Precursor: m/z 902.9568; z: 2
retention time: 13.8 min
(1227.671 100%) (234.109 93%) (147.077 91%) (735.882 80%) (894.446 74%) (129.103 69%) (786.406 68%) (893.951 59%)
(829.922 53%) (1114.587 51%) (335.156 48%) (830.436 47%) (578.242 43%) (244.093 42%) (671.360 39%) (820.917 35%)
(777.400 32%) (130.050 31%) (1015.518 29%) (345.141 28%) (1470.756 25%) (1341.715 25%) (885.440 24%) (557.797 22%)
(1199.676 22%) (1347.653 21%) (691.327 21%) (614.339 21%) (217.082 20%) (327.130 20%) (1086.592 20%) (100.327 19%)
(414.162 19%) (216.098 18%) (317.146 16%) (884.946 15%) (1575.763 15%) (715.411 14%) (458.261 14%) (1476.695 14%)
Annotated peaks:
* 1227.67 = b11
* 234.11 = y2
* 147.08 = y1
* 735.88 = b13++
* 894.45 = prec-NH3++
* 786.41 = b14++
* 893.95 = prec-H2O++
* 829.92 = b15++
* 1114.59 = b10
* 335.16 = y3
* 830.44 = b7
* 578.24 = y5
* 244.09 = int(NE)
* 671.36 = b12++
* 820.92 = b15-H2O++
* 777.40 = b14-H2O++
* 130.05 = y1-NH3
* 1015.52 = b9
* 345.14 = int(NET)
* 1470.76 = b13
* 1341.72 = b12
* 557.80 = b10++
* 1199.68 = a11
* 1347.65 = y12
* 691.33 = y6
* 614.34 = b11++
* 217.08 = y2-NH3
* 327.13 = int(NET-H2O)
* 1086.59 = a10
* 216.10 = y2-H2O
* 317.15 = y3-H2O
* 1575.76 = y14
* 715.41 = b6
* 458.26 = b4
* 1476.70 = y13
Ranking:
1. KTVETRDGQVINETSQ (very strong, 99%)
Modifications: none; Theoretical neutral mass: 1803.8963 Da; Cleavages seen: 12 of 15; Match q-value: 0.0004; Stretches of unproven order: K1-T2, T5-R6, G8-Q9

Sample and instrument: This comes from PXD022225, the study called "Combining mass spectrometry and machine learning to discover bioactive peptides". The material is from Mus musculus. Take into account that no protease digestion was applied to these peptides. Fragmentation = HCD.